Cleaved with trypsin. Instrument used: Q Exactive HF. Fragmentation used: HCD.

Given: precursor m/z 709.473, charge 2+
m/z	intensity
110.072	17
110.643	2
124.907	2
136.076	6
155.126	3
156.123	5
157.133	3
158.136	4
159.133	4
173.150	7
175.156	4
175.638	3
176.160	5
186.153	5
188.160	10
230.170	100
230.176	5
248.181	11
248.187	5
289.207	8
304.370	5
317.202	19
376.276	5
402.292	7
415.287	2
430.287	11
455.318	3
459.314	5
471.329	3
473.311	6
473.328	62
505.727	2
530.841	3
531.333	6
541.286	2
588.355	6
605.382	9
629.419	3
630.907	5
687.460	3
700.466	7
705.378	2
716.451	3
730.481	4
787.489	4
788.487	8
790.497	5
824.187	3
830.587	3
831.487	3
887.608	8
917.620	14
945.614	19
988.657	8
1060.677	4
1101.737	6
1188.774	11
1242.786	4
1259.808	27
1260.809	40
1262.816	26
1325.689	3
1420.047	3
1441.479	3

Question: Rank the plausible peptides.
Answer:
* [+229.1629]-SLTGK[+229.1629]PK[+229.1629] - 99%

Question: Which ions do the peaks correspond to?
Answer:
* 376.276 = y1
* 473.328 = y2
* 830.587 = y3
* 887.608 = y4
* 988.657 = y5
* 1101.737 = y6
* 317.202 = b1
* 430.287 = b2
* 531.333 = b3
* 588.355 = b4
* 945.614 = b5
* 473.311 = b5 2+
* 455.318 = y2-H2O
* 289.207 = a1
* 402.292 = a2
* 917.620 = a5
* 700.466 = p-H2O 2+
* 629.419 = int(LTGK[+229.1629])
* 230.170 = whole tag

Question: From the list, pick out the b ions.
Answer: b1, b2, b3, b4 and b5.

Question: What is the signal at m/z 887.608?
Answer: The peak at m/z 887.608 belongs to y4, i.e. the last 4 residues (GKPK), charge 1+.